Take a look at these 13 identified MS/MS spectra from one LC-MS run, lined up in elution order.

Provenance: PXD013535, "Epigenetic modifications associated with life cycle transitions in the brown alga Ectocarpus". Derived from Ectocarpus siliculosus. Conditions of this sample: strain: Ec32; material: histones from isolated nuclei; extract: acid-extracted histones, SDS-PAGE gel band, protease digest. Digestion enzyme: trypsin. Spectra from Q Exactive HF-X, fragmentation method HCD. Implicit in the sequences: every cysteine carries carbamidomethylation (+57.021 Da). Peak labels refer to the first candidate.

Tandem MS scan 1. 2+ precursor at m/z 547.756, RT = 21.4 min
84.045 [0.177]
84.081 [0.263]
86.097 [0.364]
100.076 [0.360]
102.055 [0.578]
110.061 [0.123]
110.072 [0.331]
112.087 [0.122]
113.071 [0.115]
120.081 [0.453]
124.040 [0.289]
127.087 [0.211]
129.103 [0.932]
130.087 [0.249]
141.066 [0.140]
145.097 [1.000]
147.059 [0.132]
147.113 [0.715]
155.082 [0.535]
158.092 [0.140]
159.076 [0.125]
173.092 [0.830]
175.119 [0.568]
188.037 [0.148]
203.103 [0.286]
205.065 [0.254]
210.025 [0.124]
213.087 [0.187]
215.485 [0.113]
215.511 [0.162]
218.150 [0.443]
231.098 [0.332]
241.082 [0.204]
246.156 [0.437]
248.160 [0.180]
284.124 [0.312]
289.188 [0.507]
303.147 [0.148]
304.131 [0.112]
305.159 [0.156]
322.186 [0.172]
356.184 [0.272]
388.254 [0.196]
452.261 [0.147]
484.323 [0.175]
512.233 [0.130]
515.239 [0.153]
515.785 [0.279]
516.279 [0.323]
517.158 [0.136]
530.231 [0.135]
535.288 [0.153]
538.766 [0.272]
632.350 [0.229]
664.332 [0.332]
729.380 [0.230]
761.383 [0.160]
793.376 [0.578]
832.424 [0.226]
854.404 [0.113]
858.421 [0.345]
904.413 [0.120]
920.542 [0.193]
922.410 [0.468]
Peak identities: 147.113 -> y1 +K | 218.150 -> y2 +A | 289.188 -> y3 +A | 388.254 -> y4 +V | 535.288 -> y5 +M(ox) | 664.332 -> y6 +E | 793.376 -> y7 +E | 922.410 -> y8 +E | 512.233 -> y9(2+) +T | 173.092 -> b2 +AT | 129.103 -> y1-H2O | 130.087 -> y1-NH3 | 729.380 -> y7-CH4SO | 858.421 -> y8-CH4SO | 904.413 -> y8-H2O | 155.082 -> b2-H2O | 284.124 -> b3-H2O | 145.097 -> a2 | 84.045 -> Imm-E-H2O | 84.081 -> Imm-K-NH3 | 102.055 -> Imm-E
Candidate peptides: {"ATEEEM(ox)VAAK": 0.99}
Molecular formula: C44H75N11O19S
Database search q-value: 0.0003
Protein match: NADH dehydrogenase [ubiquinone] 1 beta subcomplex subunit 7 (Esi_0355_0019, D7FZ56)
Precursor neutral mass: 1093.497 Da

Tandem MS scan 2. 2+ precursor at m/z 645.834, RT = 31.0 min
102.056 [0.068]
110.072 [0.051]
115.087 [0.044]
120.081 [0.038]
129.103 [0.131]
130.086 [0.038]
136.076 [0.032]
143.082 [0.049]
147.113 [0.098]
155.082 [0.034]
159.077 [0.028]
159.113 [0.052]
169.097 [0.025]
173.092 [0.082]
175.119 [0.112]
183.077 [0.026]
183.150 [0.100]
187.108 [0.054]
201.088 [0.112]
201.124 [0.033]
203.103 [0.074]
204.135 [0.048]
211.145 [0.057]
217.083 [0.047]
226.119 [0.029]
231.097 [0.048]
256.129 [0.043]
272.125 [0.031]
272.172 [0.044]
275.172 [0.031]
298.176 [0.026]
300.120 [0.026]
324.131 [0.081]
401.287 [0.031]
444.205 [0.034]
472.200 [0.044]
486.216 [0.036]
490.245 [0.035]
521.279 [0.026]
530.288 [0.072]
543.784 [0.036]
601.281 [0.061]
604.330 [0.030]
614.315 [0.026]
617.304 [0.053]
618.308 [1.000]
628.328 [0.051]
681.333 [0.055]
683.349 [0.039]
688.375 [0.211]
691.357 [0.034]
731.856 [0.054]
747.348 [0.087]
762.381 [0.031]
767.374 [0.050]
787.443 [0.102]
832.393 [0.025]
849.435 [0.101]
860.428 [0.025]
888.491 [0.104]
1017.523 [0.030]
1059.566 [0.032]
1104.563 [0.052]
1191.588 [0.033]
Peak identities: 175.119 -> y1 +R | 688.375 -> y6 | 787.443 -> y7 +V | 888.491 -> y8 +T | 1104.563 -> y10 +SE | 1191.588 -> y11 +S | 187.108 -> b2 +VS | 543.784 -> y10-H2O(2+) | 169.097 -> b2-H2O | 256.129 -> b3-H2O | 486.216 -> b5-H2O | 159.113 -> a2 | 102.056 -> Imm-E
Candidate peptides: {"VSSETVGNQTLR": 0.99}
Molecular formula: C52H91N17O21
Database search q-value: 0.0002
Protein match: TFIIE beta domain-containing protein (Esi_0379_0028, D7FZN3)
Precursor neutral mass: 1289.653 Da

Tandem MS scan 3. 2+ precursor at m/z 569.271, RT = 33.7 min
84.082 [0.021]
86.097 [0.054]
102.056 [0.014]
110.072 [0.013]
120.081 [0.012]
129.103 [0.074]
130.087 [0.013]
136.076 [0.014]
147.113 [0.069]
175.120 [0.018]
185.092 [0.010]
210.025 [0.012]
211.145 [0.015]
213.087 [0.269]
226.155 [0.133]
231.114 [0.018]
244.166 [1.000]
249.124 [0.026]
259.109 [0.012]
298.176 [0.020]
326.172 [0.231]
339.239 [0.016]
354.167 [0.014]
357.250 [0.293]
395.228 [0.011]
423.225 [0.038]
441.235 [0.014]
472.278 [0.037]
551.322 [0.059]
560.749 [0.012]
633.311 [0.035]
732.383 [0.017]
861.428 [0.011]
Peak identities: 175.120 -> y1 +R | 633.311 -> y5 | 732.383 -> y6 +V | 861.428 -> y7 +E | 259.109 -> b2-H2O | 102.056 -> a1 | 249.124 -> a2 | 560.749 -> precursor-NH3(2+) | 110.072 -> Imm-H | 120.081 -> Imm-F | 136.076 -> Imm-Y
Candidate peptides: {"EFEVGYTHR": 0.90}
Molecular formula: C51H72N14O16
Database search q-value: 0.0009
Protein match: BRO1 domain-containing protein (Esi_0017_0013, D7FMH5)
Precursor neutral mass: 1136.527 Da

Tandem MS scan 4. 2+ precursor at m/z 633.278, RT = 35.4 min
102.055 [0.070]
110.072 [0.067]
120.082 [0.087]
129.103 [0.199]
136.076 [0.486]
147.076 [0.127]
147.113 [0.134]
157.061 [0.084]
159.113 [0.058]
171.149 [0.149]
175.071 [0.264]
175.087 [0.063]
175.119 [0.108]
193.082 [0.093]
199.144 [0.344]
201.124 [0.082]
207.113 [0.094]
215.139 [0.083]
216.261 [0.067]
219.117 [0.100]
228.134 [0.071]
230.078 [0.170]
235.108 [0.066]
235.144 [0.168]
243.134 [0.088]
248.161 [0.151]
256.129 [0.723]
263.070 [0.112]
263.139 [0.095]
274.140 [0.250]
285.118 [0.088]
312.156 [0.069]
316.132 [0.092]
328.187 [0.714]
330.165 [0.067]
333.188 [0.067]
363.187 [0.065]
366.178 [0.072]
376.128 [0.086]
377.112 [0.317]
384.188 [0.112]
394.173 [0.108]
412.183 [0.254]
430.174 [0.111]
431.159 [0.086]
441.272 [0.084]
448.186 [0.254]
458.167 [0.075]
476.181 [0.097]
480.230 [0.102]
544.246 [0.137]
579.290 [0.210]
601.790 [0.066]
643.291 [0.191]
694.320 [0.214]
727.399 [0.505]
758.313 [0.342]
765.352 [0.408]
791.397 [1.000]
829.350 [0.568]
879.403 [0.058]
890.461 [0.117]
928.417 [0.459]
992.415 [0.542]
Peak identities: 175.119 -> y1 +R | 333.188 -> y3 +AS | 643.291 -> y5 +YM(ox) | 758.313 -> y6 +D | 829.350 -> y7 +A | 992.415 -> y8 +Y | 175.071 -> b2 +SS | 274.140 -> b3 +V | 579.290 -> y5-CH4SO | 694.320 -> y6-CH4SO | 765.352 -> y7-CH4SO | 928.417 -> y8-CH4SO | 157.061 -> b2-H2O | 256.129 -> b3-H2O | 147.076 -> a2 | 136.076 -> Imm-Y
Candidate peptides: {"SSVYADYM(ox)ASR": 0.99}
Molecular formula: C53H80N14O20S
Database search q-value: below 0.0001
Protein match: Uncharacterized protein (Esi_0031_0075, D8LKW1)
Precursor neutral mass: 1264.541 Da
Probably co-isolated: GGNM(ox)VPAM(ox)IDTK [z=2] - 147.113 -> y1 | 248.161 -> y2 | 363.187 -> y3 | 376.128 -> b4 | 791.397 -> y7 | 890.461 -> y8

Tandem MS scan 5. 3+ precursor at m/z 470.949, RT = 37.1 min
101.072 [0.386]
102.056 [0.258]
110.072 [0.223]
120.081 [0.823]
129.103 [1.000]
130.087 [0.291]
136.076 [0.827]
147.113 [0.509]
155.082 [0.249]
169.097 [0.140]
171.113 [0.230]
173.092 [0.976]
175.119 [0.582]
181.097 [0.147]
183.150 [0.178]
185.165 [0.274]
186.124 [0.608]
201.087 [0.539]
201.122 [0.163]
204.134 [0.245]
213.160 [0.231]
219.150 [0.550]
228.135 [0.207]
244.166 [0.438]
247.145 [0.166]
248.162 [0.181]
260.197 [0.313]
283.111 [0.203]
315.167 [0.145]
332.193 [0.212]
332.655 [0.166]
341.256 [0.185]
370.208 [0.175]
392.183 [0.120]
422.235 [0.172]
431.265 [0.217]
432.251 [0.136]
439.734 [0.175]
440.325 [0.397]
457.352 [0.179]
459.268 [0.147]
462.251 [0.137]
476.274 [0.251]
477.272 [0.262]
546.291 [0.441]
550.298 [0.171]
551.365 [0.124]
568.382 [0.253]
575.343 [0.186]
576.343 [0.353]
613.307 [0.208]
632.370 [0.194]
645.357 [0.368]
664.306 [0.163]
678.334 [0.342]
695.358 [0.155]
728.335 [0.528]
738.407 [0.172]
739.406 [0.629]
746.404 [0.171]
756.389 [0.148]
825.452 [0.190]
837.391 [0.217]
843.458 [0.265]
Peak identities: 147.113 -> y1 +K | 204.134 -> y2 +G | 332.193 -> y3 +Q | 431.265 -> y4 +V | 546.291 -> y5 +D | 645.357 -> y6 +V | 746.404 -> y7 +T | 843.458 -> y8 +P | 422.235 -> y8(2+) | 341.256 -> b3 +KVI | 440.325 -> b4 +V | 568.382 -> b5 +Q | 129.103 -> y1-H2O | 130.087 -> y1-NH3 | 186.124 -> y2-H2O | 315.167 -> y3-NH3 | 825.452 -> y8-H2O | 101.072 -> Imm-Q
Candidate peptides: {"KVIVQPTVDVQGK": 0.99}
Molecular formula: C63H111N17O19
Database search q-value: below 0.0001
Protein match: Adhesin domain-containing protein (Esi_0024_0144, D8LJ91)
Precursor neutral mass: 1409.825 Da

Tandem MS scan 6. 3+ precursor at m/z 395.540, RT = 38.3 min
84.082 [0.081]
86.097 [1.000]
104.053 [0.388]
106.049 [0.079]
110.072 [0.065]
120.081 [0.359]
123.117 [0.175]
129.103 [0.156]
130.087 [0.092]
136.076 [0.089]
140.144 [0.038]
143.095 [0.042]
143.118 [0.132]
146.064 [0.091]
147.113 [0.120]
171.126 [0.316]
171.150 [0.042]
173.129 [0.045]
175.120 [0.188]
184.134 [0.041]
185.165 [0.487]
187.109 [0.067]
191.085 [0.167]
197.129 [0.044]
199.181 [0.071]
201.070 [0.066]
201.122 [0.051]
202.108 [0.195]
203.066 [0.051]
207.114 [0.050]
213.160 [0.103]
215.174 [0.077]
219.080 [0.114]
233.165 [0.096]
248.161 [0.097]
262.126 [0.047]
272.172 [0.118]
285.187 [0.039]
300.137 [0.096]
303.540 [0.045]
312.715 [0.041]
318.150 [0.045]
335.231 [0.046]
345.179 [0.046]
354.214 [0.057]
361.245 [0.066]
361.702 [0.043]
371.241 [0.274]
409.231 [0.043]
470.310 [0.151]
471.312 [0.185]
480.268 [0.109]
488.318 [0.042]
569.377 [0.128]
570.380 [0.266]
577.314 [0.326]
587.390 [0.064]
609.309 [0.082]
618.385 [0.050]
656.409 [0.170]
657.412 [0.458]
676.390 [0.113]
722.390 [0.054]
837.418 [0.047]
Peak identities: 175.120 -> y1 +R | 272.172 -> y2 +P | 409.231 -> y3 +H | 480.268 -> y4 +A | 609.309 -> y5 +E | 722.390 -> y6 +L | 361.702 -> y6(2+) | 837.418 -> y7 +D | 233.165 -> a2 | 86.097 -> Imm-L/I | 110.072 -> Imm-H | 120.081 -> Imm-F
Candidate peptides: {"IFSDLEAHPR": 0.99}
Molecular formula: C53H81N15O16
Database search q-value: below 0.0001
Protein match: Rab2B, RAB family GTPase (Rab2B, D8LIT3)
Precursor neutral mass: 1183.598 Da

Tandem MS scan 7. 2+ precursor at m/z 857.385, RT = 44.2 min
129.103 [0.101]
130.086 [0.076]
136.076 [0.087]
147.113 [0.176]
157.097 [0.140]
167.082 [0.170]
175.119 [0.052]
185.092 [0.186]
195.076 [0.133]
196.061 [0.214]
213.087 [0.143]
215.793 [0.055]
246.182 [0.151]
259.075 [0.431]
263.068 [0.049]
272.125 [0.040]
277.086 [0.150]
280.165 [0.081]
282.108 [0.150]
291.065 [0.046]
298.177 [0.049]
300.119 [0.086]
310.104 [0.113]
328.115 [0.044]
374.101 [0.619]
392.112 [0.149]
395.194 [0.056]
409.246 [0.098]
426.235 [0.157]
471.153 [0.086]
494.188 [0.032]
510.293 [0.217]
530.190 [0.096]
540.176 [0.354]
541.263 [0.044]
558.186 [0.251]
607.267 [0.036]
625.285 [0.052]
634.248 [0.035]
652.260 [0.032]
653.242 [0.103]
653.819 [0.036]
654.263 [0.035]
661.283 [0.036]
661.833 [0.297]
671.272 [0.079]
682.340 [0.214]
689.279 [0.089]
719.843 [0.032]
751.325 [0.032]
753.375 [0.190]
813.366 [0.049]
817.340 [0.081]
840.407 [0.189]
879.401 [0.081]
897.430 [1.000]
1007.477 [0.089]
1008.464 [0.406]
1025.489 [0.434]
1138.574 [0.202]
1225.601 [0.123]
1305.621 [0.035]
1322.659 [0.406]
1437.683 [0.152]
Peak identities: 147.113 -> y1 +K | 246.182 -> y2 +V | 409.246 -> y3 +Y | 510.293 -> y4 +T | 682.340 -> y6 +GD | 753.375 -> y7 +A | 840.407 -> y8 +S | 897.430 -> y9 +G | 1025.489 -> y10 +Q | 1138.574 -> y11 +L | 1225.601 -> y12 +S | 1322.659 -> y13 +P | 661.833 -> y13(2+) | 1437.683 -> y14 +D | 277.086 -> b2 +EM(ox) | 392.112 -> b3 +D | 689.279 -> b6 +PSL | 817.340 -> b7 +Q | 129.103 -> y1-H2O | 130.086 -> y1-NH3 | 1007.477 -> y10-H2O | 1008.464 -> y10-NH3 | 1305.621 -> y13-NH3 | 213.087 -> b2-CH4SO | 259.075 -> b2-H2O | 328.115 -> b3-CH4SO | 374.101 -> b3-H2O | 471.153 -> b4-H2O | 558.186 -> b5-H2O | 625.285 -> b6-CH4SO | 671.272 -> b6-H2O | 661.283 -> a6 | 157.097 -> int PS-CO | 167.082 -> int PS-H2O | 185.092 -> int PS | 263.068 -> int M(ox)D | 280.165 -> int PSL-H2O | 282.108 -> int DPS-H2O | 298.177 -> int PSL | 300.119 -> int DPS | 426.235 -> int PSLQ | 136.076 -> Imm-Y
Candidate peptides: {"EM(ox)DPSLQGSAGDTYVK": 0.99}
Molecular formula: C71H112N18O29S
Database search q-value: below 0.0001
Protein match: RNA recognition motif-containing protein (Esi_0080_0116, D7G7E1)
Precursor neutral mass: 1712.755 Da

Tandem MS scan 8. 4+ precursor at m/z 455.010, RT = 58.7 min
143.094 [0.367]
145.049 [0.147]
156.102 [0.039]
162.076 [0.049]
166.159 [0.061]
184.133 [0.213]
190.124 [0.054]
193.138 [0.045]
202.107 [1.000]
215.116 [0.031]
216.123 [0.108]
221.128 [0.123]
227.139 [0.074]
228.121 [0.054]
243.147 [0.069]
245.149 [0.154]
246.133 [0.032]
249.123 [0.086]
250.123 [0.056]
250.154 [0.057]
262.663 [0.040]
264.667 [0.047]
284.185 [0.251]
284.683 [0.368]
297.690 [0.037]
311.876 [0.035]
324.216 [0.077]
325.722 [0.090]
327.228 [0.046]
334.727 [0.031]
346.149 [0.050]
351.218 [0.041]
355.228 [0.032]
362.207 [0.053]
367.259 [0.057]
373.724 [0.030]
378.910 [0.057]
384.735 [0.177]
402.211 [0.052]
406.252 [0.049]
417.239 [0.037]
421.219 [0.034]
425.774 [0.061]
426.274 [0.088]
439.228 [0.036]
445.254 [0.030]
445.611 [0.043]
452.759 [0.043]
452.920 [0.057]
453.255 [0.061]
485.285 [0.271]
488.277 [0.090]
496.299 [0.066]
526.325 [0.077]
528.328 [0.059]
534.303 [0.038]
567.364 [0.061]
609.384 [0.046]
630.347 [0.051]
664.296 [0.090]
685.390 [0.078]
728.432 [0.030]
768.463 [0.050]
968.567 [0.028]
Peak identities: 496.299 -> y4 | 609.384 -> y5 +L | 373.724 -> y6(2+) +H | 417.239 -> y7(2+) +S | 452.759 -> y8(2+) +A | 488.277 -> y9(2+) +A | 630.347 -> y13(2+) | 452.920 -> y14(3+) +P | 249.123 -> b2 +TF | 362.207 -> b3 +I | 221.128 -> a2 | 453.255 -> y14(3+) 13C
Candidate peptides: {"TFIVPGGGLAASHLHLAR": 0.90}
Molecular formula: C83H133N25O21
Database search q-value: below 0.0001
Protein match: Corrinoid adenosyltransferase MMAB (Esi_0186_0010, D8LH13)
Precursor neutral mass: 1816.011 Da

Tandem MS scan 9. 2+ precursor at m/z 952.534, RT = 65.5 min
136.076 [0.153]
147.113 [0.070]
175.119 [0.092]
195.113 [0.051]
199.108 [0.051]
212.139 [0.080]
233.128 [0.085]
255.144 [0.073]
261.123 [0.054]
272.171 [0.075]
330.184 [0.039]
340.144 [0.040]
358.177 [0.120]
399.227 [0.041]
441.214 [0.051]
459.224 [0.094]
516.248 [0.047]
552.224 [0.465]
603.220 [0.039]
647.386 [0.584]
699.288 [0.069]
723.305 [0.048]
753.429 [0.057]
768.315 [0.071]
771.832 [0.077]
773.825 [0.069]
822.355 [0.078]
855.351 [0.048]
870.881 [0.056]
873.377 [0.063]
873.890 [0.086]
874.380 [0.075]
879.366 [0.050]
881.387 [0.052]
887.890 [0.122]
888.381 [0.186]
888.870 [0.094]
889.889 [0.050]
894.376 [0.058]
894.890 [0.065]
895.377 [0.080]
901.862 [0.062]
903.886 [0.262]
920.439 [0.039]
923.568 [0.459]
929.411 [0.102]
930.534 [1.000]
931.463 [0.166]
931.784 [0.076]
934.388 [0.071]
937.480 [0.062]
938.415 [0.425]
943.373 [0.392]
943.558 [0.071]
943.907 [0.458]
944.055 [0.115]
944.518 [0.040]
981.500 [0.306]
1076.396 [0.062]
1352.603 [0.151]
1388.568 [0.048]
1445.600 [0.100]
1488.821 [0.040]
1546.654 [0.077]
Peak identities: 175.119 -> y1 +R | 272.171 -> y2 +P | 923.568 -> y9 | 647.386 -> y12(2+) +VRD | 753.429 -> y14(2+) +PD | 199.108 -> b2 +TP | 399.227 -> b4 +LS | 981.500 -> b9 | 255.144 -> y2-NH3 | 1488.821 -> y14-NH3
Candidate peptides: {"TPLSPDVRDPATGLVLPR": 0.90}
Molecular formula: C84H142N24O26
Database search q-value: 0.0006
Protein match: Similar to Chalcone Isomerase (CHI, D7G2G9)
Precursor neutral mass: 1903.053 Da

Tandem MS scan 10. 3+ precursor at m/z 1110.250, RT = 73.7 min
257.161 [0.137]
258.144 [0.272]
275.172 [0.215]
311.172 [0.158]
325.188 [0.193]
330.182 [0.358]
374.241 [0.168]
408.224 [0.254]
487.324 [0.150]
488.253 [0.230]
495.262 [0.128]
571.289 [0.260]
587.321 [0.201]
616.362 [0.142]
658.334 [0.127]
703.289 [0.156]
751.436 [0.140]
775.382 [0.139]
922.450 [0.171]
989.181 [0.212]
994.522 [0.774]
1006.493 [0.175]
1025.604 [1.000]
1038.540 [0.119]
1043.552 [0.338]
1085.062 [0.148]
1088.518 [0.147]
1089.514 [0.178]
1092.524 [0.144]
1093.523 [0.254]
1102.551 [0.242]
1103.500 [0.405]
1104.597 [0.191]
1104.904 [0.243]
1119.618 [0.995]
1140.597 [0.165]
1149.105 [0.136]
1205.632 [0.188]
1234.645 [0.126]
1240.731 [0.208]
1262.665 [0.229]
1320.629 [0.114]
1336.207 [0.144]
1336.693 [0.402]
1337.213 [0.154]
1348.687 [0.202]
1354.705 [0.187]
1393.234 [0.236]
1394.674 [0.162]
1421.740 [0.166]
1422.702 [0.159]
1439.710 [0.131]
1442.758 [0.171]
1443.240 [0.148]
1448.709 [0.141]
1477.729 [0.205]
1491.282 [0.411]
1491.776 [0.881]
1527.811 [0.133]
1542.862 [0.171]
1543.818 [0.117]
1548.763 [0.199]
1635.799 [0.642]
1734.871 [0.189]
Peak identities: 275.172 -> y2 +QK | 374.241 -> y3 +V | 487.324 -> y4 +L | 616.362 -> y5 +E | 1025.604 -> y9 | 1240.731 -> y11 +SK | 1542.862 -> y14 +SSQ | 1085.062 -> y19(2+) | 1149.105 -> y20(2+) +Q | 1205.632 -> y21(2+) +I | 1262.665 -> y22(2+) +N | 1336.207 -> y23(2+) +F | 1393.234 -> y24(2+) +N | 1442.758 -> y25(2+) +V | 1491.282 -> y26(2+) +P | 994.522 -> y26(3+) | 1043.552 -> y27(3+) +F | 1088.518 -> b19(2+) | 1421.740 -> b25(2+) | 1527.811 -> b27(2+) +LV | 257.161 -> y2-H2O | 258.144 -> y2-NH3 | 1140.597 -> y20-NH3(2+) | 330.182 -> b3-H2O | 1394.674 -> b12-NH3 | 1348.687 -> b24-NH3(2+) | 311.172 -> int PVN | 1491.776 -> y26(2+) 13C
Candidate peptides: {"VTFPVNFNIQHNFEVSSQSKPAQIELVQK": 0.99}
Molecular formula: C151H234N40O45
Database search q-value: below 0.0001
Protein match: Plastid lipid-associated protein/fibrillin conserved domain-containing protein (Esi_0161_0040, D7FLU6)
Precursor neutral mass: 3327.728 Da

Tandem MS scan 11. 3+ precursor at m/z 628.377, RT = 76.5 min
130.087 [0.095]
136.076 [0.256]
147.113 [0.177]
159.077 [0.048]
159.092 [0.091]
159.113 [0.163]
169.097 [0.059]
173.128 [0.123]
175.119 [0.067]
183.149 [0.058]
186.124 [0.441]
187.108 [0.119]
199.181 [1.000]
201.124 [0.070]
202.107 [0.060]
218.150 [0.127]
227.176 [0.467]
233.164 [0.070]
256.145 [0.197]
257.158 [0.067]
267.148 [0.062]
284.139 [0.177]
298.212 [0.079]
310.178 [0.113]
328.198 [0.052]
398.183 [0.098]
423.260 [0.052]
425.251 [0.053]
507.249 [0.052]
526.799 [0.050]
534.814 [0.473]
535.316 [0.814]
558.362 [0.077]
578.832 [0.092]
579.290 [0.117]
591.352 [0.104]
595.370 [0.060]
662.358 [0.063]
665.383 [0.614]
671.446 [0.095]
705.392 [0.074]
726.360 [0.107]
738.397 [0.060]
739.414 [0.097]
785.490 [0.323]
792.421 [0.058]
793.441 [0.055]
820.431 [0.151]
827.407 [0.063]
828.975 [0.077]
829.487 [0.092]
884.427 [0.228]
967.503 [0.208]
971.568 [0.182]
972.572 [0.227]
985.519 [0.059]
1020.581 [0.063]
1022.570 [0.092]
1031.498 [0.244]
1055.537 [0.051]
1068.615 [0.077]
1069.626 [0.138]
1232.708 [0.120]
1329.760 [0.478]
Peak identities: 147.113 -> y1 +K | 310.178 -> y2 +Y | 423.260 -> y3 +L | 591.352 -> y5 +PA | 705.392 -> y6 +N | 1022.570 -> y9 +GFL | 1232.708 -> y11 +PL | 1329.760 -> y12 +P | 665.383 -> y12(2+) | 828.975 -> y16(2+) | 227.176 -> b2 +LL | 298.212 -> b3 +A | 130.087 -> y1-NH3 | 199.181 -> a2 | 328.198 -> int AAGK | 136.076 -> Imm-Y
Candidate peptides: {"LLAAGKPPLGFLNPALYK": 0.99}
Molecular formula: C92H147N21O21
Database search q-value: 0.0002
Protein match: subtilisin (Esi_0526_0005, D7G3S6)
Precursor neutral mass: 1882.109 Da
Probably co-isolated: VSPWNLNLLAK [z=2] - 187.108 -> b2 | 218.150 -> y2 | 558.362 -> y5 | 671.446 -> y6 | 785.490 -> y7 | 971.568 -> y8 | 1068.615 -> y9

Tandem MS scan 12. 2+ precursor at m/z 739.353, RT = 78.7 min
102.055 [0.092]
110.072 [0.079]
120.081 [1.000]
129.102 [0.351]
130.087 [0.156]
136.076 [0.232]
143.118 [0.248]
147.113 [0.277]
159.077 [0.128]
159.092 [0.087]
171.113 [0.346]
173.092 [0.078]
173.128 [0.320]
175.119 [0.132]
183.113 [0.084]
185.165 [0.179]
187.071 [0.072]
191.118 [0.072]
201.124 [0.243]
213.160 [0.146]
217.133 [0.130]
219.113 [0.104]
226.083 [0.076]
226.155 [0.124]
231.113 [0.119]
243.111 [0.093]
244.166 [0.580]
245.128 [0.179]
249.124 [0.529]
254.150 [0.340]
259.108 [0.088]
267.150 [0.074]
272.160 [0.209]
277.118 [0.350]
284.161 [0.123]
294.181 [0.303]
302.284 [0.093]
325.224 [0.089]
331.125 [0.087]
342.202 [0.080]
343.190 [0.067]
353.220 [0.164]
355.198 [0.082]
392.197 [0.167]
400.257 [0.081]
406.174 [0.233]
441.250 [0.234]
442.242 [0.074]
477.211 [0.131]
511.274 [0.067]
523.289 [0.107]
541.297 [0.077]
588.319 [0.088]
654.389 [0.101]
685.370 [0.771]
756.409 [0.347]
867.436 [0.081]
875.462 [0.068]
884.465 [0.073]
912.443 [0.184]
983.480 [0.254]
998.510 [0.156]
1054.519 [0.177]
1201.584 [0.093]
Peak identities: 147.113 -> y1 +K | 244.166 -> y2 +P | 400.257 -> y4 +GV | 912.443 -> y8 | 983.480 -> y9 +A | 1054.519 -> y10 +A | 1201.584 -> y11 +F | 277.118 -> b2 +EF | 129.102 -> y1-H2O | 130.087 -> y1-NH3 | 226.155 -> y2-H2O | 325.224 -> y3-H2O | 259.108 -> b2-H2O | 406.174 -> b3-H2O | 477.211 -> b4-H2O | 102.055 -> a1 | 249.124 -> a2 | 254.150 -> int GVP | 120.081 -> Imm-F | 136.076 -> Imm-Y
Candidate peptides: {"EFFAASDYFGVPK": 0.99}
Molecular formula: C72H96N14O20
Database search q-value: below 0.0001
Protein match: UDP-N-acetylglucosamine diphosphorylase (Esi_0132_0035, D8LEL4)
Precursor neutral mass: 1476.691 Da
Probably co-isolated: VATVTSIGTGDSENQAPFFFK [z=3] - 171.113 -> b2 | 272.160 -> b3 | 294.181 -> y2 | 441.250 -> y3 | 588.319 -> y4 | 685.370 -> y5 | 756.409 -> y6 | 884.465 -> y7 | 998.510 -> y8

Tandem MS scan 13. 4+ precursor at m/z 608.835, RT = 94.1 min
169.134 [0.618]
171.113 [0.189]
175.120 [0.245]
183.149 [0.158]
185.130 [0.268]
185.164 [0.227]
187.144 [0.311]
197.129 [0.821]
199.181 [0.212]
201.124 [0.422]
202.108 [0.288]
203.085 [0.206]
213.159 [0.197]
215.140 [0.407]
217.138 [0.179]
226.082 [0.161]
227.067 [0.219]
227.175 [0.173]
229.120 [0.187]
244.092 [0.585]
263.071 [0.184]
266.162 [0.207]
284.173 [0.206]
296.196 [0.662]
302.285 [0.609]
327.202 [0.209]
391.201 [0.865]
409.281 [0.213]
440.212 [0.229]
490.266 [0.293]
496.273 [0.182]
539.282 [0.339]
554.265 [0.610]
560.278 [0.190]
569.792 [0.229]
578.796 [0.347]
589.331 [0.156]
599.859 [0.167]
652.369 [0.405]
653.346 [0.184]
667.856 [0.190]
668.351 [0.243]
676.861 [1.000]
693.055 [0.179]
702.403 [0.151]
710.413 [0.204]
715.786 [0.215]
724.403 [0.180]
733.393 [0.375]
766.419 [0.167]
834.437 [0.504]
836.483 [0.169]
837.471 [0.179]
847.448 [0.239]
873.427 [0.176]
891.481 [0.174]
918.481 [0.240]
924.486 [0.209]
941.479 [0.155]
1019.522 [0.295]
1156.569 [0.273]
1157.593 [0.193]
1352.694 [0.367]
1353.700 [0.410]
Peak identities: 284.173 -> y2 +HK | 847.448 -> y6 | 918.481 -> y7 +A | 1019.522 -> y8 +T | 1156.569 -> y9 +H | 578.796 -> y9(2+) | 1352.694 -> y11 +PV | 676.861 -> y11(2+) | 733.393 -> y12(2+) +L | 834.437 -> y14(2+) +AM | 244.092 -> b2 +DQ | 440.212 -> b4 +PV | 539.282 -> b5 +V | 652.369 -> b6 +L | 836.483 -> b8 +LA | 266.162 -> y2-H2O | 569.792 -> y9-H2O(2+) | 667.856 -> y11-H2O(2+) | 668.351 -> y11-NH3(2+) | 724.403 -> y12-H2O(2+) | 226.082 -> b2-H2O | 227.067 -> b2-NH3 | 296.196 -> int PVV | 409.281 -> int PVVL | 1353.700 -> y11 13C
Candidate peptides: {"DQPVVLLAMLPVHTATYLWHK": 0.99}
Molecular formula: C115H178N28O28S
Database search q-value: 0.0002
Protein match: Heat shock protein 40 like protein/ DnaJ domain containing protein (Esi_0189_0058, D7FPG7)
Precursor neutral mass: 2431.311 Da